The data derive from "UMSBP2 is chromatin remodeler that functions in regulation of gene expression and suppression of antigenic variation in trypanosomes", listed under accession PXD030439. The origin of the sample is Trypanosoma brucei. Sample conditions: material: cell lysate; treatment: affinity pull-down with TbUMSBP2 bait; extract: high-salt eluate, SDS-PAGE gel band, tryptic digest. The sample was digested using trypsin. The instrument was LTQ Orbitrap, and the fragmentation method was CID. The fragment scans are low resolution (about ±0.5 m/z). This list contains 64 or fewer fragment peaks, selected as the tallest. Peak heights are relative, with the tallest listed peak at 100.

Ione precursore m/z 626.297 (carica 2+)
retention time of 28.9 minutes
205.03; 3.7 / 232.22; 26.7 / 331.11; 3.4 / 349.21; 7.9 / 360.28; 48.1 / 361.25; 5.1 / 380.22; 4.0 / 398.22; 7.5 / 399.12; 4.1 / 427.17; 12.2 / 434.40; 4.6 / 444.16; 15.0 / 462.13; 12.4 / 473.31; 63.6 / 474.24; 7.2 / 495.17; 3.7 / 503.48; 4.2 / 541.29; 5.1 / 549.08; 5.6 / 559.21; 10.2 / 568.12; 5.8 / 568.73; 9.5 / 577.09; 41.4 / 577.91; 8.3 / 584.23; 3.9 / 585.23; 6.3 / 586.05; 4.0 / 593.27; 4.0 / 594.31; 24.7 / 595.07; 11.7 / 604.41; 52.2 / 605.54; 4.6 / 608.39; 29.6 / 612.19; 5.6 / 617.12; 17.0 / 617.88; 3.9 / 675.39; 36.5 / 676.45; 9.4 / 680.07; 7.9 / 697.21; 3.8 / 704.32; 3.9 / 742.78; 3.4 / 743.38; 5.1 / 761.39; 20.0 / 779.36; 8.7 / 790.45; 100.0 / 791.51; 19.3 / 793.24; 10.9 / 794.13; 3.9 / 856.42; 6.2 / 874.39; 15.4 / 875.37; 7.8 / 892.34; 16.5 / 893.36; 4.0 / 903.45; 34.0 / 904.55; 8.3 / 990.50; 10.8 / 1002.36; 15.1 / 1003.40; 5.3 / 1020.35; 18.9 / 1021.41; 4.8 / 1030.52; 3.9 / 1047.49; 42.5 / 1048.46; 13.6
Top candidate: GM(ox)GSIDAMLQGR
Probability correct: 0.99
PTMs: oxidation on M2
Formula: C49H86N16O18S2
Bond coverage: 9 of 11
Protein match: Inosine-5'-monophosphate dehydrogenase (P50098)
Species: Trypanosoma brucei
Stretches of unproven order: G1-M2, G11-R12
Annotation: b2 205.03; y2 232.22; b4-H2O 331.11; b4 349.21; y3 360.28; y3 isotope 361.25; b5-H2O 444.16; b5 462.13; y4 473.31; y4 isotope 474.24; b6-H2O 559.21; b6 577.09; b6 isotope 577.91; y5 604.41; y5 isotope 605.54; p-H2O++ 617.12; y6 675.39; y6 isotope 676.45; b8-H2O 761.39; b8 779.36; y7 790.45; y7 isotope 791.51; b9-H2O 874.39; b9-H2O isotope 875.37; b9 892.34; b9 isotope 893.36; y8 903.45; y8 isotope 904.55; y9 990.50; b10-H2O 1002.36; b10 1020.35; b10 isotope 1021.41; y10-NH3 1030.52; y10 1047.49; y10 isotope 1048.46